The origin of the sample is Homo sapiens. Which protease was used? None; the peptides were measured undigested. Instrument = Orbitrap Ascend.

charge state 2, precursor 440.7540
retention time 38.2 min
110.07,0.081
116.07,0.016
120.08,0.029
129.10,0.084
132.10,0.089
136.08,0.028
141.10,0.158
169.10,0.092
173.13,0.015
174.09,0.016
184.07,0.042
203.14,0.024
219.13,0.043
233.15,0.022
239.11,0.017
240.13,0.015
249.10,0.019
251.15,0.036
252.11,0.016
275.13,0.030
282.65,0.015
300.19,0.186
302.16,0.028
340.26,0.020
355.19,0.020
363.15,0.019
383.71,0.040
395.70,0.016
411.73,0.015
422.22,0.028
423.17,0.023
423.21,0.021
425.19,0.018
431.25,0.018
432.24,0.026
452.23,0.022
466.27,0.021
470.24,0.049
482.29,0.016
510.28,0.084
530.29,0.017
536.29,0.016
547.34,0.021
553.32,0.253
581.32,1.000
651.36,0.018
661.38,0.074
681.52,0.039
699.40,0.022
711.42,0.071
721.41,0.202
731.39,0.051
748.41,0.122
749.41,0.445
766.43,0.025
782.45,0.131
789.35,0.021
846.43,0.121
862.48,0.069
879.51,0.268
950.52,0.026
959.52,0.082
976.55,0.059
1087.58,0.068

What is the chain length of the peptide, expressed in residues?
9 residues long.

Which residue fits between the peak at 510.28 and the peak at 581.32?
The spacing comes out at 71.04. That corresponds to alanine (A), residue mass 71.04.

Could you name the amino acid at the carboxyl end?
It is leucine or isoleucine (L/I).

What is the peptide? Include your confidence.
RPNAAAPAL (confidence 0.98)

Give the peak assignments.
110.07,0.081 [?]
116.07,0.016 [?]
120.08,0.029 [?]
129.10,0.084 [?]
132.10,0.089 [y1]
136.08,0.028 [?]
141.10,0.158 [?]
169.10,0.092 [?]
173.13,0.015 [?]
174.09,0.016 [?]
184.07,0.042 [?]
203.14,0.024 [y2]
219.13,0.043 [?]
233.15,0.022 [?]
239.11,0.017 [?]
240.13,0.015 [internal AAP]
249.10,0.019 [?]
251.15,0.036 [?]
252.11,0.016 [?]
275.13,0.030 [?]
282.65,0.015 [b6-NH3++]
300.19,0.186 [y3]
302.16,0.028 [?]
340.26,0.020 [?]
355.19,0.020 [?]
363.15,0.019 [?]
383.71,0.040 [?]
395.70,0.016 [?]
411.73,0.015 [?]
422.22,0.028 [b4-NH3]
423.17,0.023 [?]
423.21,0.021 [?]
425.19,0.018 [?]
431.25,0.018 [?]
432.24,0.026 [prec-NH3++]
452.23,0.022 [?]
466.27,0.021 [?]
470.24,0.049 [?]
482.29,0.016 [a5]
510.28,0.084 [b5]
530.29,0.017 [?]
536.29,0.016 [?]
547.34,0.021 [?]
553.32,0.253 [a6]
581.32,1.000 [b6]
651.36,0.018 [?]
661.38,0.074 [?]
681.52,0.039 [?]
699.40,0.022 [?]
711.42,0.071 [?]
721.41,0.202 [a8]
731.39,0.051 [?]
748.41,0.122 [?]
749.41,0.445 [b8]
766.43,0.025 [?]
782.45,0.131 [?]
789.35,0.021 [?]
846.43,0.121 [?]
862.48,0.069 [?]
879.51,0.268 [?]
950.52,0.026 [?]
959.52,0.082 [?]
976.55,0.059 [?]
1087.58,0.068 [?]
Probable second peptide in the scan: PAKLHNSL (2+), giving b2 169.10, y2 219.13, y4 470.24, b5 547.34, b6 661.38, y6 711.42, b7 748.41, y7 782.45